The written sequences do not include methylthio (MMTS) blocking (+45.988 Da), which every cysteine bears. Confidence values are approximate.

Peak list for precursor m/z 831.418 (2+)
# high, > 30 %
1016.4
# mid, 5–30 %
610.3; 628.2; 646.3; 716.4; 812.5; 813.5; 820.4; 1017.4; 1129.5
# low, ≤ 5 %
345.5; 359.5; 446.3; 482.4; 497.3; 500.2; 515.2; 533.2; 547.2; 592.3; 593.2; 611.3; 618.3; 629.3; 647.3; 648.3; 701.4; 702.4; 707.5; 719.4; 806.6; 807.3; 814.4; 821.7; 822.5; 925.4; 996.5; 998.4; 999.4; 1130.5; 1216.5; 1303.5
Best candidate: TEQSSIPVTATNQTGK, confident, 99%
Formula: C68H116N20O28; Monoisotopic mass: 1660.8268 Da; Matched intensity: 73%; Bonds covered: 7 of 15; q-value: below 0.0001; Observed mass: 1660.821 Da
Peak annotations: y10 = 1016.4, y10 isotope = 1017.4, b6-H2O = 628.2, b6 = 646.3, y8 = 820.4, y11 = 1129.5, y14++ = 716.4, y7 = 719.4, y6 = 648.3, y10-H2O = 998.4, y13 = 1303.5, b6 isotope = 647.3, y11 isotope = 1130.5

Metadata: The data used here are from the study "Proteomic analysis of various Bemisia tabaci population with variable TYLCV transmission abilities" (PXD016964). Taxonomy: Bemisia tabaci. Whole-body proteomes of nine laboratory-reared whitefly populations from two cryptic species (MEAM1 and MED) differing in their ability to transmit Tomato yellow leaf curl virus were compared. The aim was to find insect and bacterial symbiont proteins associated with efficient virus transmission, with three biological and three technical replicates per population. Adults ground in liquid nitrogen, TCA-acetone precipitation, urea solubilisation, DTT reduction, MMTS blocking, trypsin digestion, SPE desalting; nanoLC C18 on LTQ Orbitrap Velos, top-10 DDA, triplicate injections with blanks. Sample conditions: material: whole adult insects; medium: cotton seedlings. Digestion enzyme: trypsin. Instrument | LTQ Orbitrap Velos. Expect fragment mass errors of up to 0.5 m/z.